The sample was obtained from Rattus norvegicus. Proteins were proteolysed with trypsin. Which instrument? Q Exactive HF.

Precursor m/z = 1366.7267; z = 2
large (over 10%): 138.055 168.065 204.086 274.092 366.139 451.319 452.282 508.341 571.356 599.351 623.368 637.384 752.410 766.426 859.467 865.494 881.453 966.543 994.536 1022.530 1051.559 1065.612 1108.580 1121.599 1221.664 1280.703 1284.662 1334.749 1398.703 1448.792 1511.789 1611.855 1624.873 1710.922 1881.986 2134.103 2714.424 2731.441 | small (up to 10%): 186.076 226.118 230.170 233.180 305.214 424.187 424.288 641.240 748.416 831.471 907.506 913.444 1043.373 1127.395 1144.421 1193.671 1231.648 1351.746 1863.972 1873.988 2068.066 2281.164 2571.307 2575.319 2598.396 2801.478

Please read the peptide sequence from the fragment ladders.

The precursor, m/z 1366.7267 with charge state 2+, has neutral mass 2731.439 Da.

Reading from the C-terminal end, the y series starts at water plus a proton (19.018):
y1 451.319: +432.301 = K(+304.21)
y2 508.341: +57.022 = G
y3 637.384: +129.043 = E
y4 766.426: +129.042 = E
y5 881.453: +115.027 = D
y6 994.536: +113.083 = L/I
y7 1051.559: +57.023 = G
y8 1108.580: +57.021 = G
y9 1221.664: +113.084 = L/I
y10 1334.749: +113.085 = L/I
y11 1448.792: +114.043 = N
y12 1611.855: +163.063 = Y
y13 1710.922: +99.067 = V
y14 1873.988: +163.066 = Y
y16 2134.103: +260.115 = a gap consistent with L/I + M(+15.99), or P + Y
y17 2281.164: +147.061 = F
From the last y ion up to MH+: 451.28 = F with the terminal +304.21

b series from the N-terminal end, starting value H+ (1.007):
b1 452.282: +451.275 = F with the terminal +304.21
b2 599.351: +147.069 = F
b4 859.467: +260.116 = a gap consistent with L/I + M(+15.99), or P + Y
b5 1022.530: +163.063 = Y
b6 1121.599: +99.069 = V
b7 1284.662: +163.063 = Y
b8 1398.703: +114.041 = N
b9 1511.789: +113.086 = L/I
b10 1624.873: +113.084 = L/I

So far the sequence reads [TMTpro]-FF[gap 260.116]YVYNLLGGLDEEGK[TMTpro], with masses in place of the unread parts. L = Leu or Ile.

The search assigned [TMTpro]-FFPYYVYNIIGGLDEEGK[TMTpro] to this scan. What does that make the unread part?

- PY: calculated 260.116, observed 260.116
Peptide mass: 2731.439 Da (calculated).

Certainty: 99%
Peak identities: [(305.21, "cleaved tag"), (424.19, "internal PYY"), (424.29, "a1"), (451.32, "y1"), (452.28, "b1"), (508.34, "y2"), (571.36, "a2"), (599.35, "b2"), (637.38, "y3"), (748.42, "y4-H2O"), (766.43, "y4"), (831.47, "a4"), (859.47, "b4"), (881.45, "y5"), (994.54, "y6"), (1022.53, "b5"), (1051.56, "y7"), (1108.58, "y8"), (1121.60, "b6"), (1221.66, "y9"), (1284.66, "b7"), (1334.75, "y10"), (1398.70, "b8"), (1448.79, "y11"), (1511.79, "b9"), (1611.86, "y12"), (1624.87, "b10"), (1710.92, "y13"), (1873.99, "y14"), (2134.10, "y16"), (2281.16, "y17")]